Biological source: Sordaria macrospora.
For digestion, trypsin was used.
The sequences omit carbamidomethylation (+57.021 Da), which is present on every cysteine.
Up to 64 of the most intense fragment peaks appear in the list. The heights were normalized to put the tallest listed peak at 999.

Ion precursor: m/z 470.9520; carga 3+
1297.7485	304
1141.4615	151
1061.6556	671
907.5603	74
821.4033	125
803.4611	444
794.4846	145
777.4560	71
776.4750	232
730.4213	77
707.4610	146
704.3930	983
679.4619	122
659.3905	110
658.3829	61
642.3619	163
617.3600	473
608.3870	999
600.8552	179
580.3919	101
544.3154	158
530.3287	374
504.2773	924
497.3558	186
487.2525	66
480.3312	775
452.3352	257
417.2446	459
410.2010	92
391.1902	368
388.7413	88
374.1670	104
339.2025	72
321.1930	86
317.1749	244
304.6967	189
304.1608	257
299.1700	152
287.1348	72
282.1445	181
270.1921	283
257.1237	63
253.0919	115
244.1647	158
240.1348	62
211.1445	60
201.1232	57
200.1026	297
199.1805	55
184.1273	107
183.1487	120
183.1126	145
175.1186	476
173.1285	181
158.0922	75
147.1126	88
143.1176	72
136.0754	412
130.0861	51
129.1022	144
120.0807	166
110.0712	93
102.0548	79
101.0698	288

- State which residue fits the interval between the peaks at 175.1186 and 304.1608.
  Spacing 129.0422 -> glutamate (E), residue mass 129.0426.

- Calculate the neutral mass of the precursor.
  First m/z − 1.00728, then × 3: 1409.834 Da.

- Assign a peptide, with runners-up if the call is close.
  RLPLQVSILSER, probability 0.99

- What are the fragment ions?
  101.0698,imm. Q
102.0548,imm. E
158.0922,y1-NH3
173.1285,int SI-CO
175.1186,y1
183.1126,int SI-H2O
183.1487,int LP-CO
184.1273,b3^2
201.1232,int SI
211.1445,int LP
270.1921,b2
287.1348,y2-NH3
304.1608,y2
304.6967,b5^2
339.2025,int PLQ
374.1670,y3-NH3
388.7413,b7-H2O^2
391.1902,y3
452.3352,a4
480.3312,b4
487.2525,y4-NH3
504.2773,y4
580.3919,a5
608.3870,b5
617.3600,y5
679.4619,a6
704.3930,y6
707.4610,b6
776.4750,b7-H2O
777.4560,b7-NH3
794.4846,b7
803.4611,y7

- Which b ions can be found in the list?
  b2, b3, b4, b5, b6 and b7.

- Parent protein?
  5-oxoprolinase (SMACR_03136, A0A8S8ZXX1), residues 1236 to 1247.

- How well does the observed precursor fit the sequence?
  Error -0.9 ppm vs. calculated m/z 470.9524.